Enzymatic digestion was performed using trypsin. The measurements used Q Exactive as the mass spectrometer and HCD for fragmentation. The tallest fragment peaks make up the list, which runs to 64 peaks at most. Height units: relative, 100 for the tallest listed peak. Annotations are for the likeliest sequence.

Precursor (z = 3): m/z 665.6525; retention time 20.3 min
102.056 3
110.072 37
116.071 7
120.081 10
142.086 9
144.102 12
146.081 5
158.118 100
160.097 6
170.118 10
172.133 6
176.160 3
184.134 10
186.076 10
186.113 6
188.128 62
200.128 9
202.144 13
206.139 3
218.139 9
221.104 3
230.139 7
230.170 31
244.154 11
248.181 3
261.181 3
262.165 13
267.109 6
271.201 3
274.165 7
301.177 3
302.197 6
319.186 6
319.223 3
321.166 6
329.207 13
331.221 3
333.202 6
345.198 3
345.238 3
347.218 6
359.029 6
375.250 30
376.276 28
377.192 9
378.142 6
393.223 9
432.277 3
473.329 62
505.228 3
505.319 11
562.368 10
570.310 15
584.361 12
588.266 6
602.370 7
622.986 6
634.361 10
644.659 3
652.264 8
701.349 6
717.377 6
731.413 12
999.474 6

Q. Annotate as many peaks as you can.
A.
102.056,E immonium
110.072,H immonium
230.170,whole tag
345.198,b1
376.276,y1
473.329,y2
505.228,b2
584.361,y3-H2O
588.266,b3-CH4SO
602.370,y3
652.264,b3
701.349,b4-CH4SO
731.413,y4

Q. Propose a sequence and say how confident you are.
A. {"[+229.1629]-DC[+57.0215]M[+15.9949]LM[+15.9949]SQHEEPK[+229.1629]": "99%"}

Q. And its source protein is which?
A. Importin-11 (Ipo11, Q8K2V6), residues 893 to 904.

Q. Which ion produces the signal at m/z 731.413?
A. m/z 731.413 is labelled y4, which refers to the last 4 residues (EEPK), charge 1+.

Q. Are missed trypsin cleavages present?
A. Missed cleavages: none.

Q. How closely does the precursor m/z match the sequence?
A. A theoretical m/z of 665.6510 puts the error at +2.2 ppm.